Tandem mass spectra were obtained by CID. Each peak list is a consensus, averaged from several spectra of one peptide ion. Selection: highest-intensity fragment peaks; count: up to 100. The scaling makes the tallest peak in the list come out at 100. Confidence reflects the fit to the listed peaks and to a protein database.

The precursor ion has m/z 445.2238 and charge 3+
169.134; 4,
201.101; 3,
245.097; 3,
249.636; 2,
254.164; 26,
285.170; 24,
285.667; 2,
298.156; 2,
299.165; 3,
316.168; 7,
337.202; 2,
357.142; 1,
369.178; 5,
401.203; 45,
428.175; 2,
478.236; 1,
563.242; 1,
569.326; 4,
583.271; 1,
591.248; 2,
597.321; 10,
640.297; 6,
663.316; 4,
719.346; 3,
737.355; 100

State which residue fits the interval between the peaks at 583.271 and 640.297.
The peaks are 57.026 apart, matching glycine (G) with residue mass 57.021.

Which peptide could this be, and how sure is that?
1. RPM[+15.9949]PVPGSDAYK (almost certain)

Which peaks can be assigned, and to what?
583.271 y5; 640.297 y6 +G; 737.355 y7 +P; 369.178 y7²⁺; 254.164 b2 +RP; 401.203 b3 +M[+15.9949]; 201.101 b3²⁺; 249.636 b4²⁺ +P; 597.321 b5 +V; 299.165 b5²⁺; 478.236 y4-H2O; 719.346 y7-H2O; 337.202 b3-CH4SO; 569.326 a5; 245.097 int. PM[+15.9949]; 357.142 int. PGSD; 428.175 int. PGSDA; 591.248 int. PGSDAY

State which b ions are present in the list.
b2, b3, b4 and b5.

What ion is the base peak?
m/z 737.355 is due to y7, that is, the last 7 residues (PGSDAYK), charge 1+.

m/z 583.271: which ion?
m/z 583.271 is identified as y5, representing the last 5 residues (SDAYK), charge 1+.

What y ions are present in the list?
y5, y6 and y7.